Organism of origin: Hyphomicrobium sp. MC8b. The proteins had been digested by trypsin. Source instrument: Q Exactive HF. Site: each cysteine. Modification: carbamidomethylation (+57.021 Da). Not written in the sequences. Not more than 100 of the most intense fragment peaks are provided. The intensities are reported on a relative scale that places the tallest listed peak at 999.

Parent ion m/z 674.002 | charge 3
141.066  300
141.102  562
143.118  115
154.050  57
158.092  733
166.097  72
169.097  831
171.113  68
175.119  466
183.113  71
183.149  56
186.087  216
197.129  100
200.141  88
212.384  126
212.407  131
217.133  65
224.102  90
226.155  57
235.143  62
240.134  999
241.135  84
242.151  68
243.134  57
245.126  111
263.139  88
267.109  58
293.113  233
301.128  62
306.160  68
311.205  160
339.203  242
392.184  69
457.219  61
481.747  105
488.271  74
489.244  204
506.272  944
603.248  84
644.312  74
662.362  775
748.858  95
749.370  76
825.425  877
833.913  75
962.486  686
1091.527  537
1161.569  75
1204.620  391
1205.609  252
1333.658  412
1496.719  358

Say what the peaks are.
{"240.134": "APA internal", "506.272": "y(4)", "825.425": "y(7)", "169.097": "AP internal", "662.362": "y(6)", "158.092": "a(2)", "962.486": "y(8)", "141.102": "AP-28 internal", "1091.527": "y(9)", "175.119": "y(1)", "1333.658": "y(11)", "1204.620": "y(10)", "1496.719": "y(12)", "339.203": "PAAV internal", "293.113": "YE internal", "186.087": "b(2)", "489.244": "y(4)-17", "143.118": "AV-28 internal", "245.126": "y(2)-17", "481.747": "y(8)(2+)", "197.129": "VP internal", "748.858": "y(12)(2+)", "263.139": "VY internal", "833.913": "y(14)(2+)", "392.184": "VYE internal", "171.113": "AV internal", "242.151": "AAV internal", "235.143": "VY-28 internal", "301.128": "HY internal", "457.219": "HYGV internal", "267.109": "EH internal", "243.134": "EL internal"}

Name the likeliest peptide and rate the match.
NAPAAVYELEHYGVPFSR (99%)